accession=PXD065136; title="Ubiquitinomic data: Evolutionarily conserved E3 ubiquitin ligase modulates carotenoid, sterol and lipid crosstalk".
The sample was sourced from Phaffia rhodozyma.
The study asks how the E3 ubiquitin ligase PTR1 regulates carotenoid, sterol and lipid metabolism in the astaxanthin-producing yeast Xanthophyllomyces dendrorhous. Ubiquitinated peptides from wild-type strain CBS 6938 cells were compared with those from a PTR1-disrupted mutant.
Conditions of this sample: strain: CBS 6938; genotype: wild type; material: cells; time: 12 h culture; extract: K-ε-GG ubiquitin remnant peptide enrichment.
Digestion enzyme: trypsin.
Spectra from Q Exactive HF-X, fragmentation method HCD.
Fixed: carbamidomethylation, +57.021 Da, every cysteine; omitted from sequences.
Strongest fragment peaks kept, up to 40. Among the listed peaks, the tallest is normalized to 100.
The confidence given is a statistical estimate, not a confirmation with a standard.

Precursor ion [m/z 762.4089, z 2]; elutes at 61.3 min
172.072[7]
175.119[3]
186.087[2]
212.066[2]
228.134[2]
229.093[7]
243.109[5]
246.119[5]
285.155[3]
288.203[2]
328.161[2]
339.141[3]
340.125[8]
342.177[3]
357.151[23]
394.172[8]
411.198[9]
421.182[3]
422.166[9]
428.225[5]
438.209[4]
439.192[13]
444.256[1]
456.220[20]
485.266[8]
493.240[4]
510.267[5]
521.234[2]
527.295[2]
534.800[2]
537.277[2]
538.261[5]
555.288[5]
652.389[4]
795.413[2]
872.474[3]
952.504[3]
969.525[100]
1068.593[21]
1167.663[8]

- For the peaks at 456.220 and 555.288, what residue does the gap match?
  The step is 99.068; valine (V) has residue mass 99.068 and matches it.

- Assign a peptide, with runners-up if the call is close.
  1. NGGQVVPGYGHAVLR [almost certain]

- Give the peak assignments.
  * 175.119 = y1
* 288.203 = y2
* 652.389 = y6
* 872.474 = y8
* 969.525 = y9
* 485.266 = y9++
* 1068.593 = y10
* 534.800 = y10++
* 1167.663 = y11
* 172.072 = b2
* 229.093 = b3
* 357.151 = b4
* 456.220 = b5
* 555.288 = b6
* 428.225 = y8-NH3++
* 952.504 = y9-NH3
* 212.066 = b3-NH3
* 339.141 = b4-H2O
* 340.125 = b4-NH3
* 438.209 = b5-H2O
* 439.192 = b5-NH3
* 537.277 = b6-H2O
* 538.261 = b6-NH3
* 527.295 = a6
* 186.087 = int(GQ)
* 228.134 = int(QV)
* 243.109 = int(GGQ)
* 285.155 = int(GQV)
* 342.177 = int(GGQV)

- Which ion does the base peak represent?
  At m/z 969.525 the ion is y9, which denotes the last 9 residues (PGYGHAVLR), charge 1+.

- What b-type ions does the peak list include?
  b2, b3, b4, b5 and b6.

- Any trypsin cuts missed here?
  Missed sites: 0.

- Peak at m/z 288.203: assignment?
  m/z 288.203 = y2; the last 2 residues (LR), charge 1+.